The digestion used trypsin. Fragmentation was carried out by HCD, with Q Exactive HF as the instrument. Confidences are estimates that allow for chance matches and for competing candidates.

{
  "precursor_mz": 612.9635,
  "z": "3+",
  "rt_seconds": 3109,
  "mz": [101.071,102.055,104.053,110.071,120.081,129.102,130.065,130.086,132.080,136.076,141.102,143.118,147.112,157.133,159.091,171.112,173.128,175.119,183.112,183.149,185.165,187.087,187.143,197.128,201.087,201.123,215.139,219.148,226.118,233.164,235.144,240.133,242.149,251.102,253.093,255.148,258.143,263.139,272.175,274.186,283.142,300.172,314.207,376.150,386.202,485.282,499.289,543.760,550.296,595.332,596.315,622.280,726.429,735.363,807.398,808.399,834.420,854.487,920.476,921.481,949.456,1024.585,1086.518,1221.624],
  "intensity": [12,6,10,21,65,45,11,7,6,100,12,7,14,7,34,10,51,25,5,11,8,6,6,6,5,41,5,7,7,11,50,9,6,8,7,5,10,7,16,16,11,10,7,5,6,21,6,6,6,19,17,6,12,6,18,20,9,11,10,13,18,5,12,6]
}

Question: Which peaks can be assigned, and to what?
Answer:
  175.119 y1 +R
  622.280 y5
  735.363 y6 +L
  949.456 y8 +DV
  1086.518 y9 +H
  543.760 y9++
  263.139 b2 +YV
  235.144 a2
  376.150 internal DYP
  101.071 imm. Q
  104.053 imm. M
  110.071 imm. H
  136.076 imm. Y

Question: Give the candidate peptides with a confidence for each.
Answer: YVDYPIHDVLQMMGR 99%

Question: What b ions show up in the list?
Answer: b2.

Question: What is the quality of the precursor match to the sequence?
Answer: The m/z should be 612.9639 in theory, so the error is -0.6 ppm.

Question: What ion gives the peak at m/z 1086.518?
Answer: Peak m/z 1086.518 -> y9: the last 9 residues (HDVLQMMGR), charge 1+.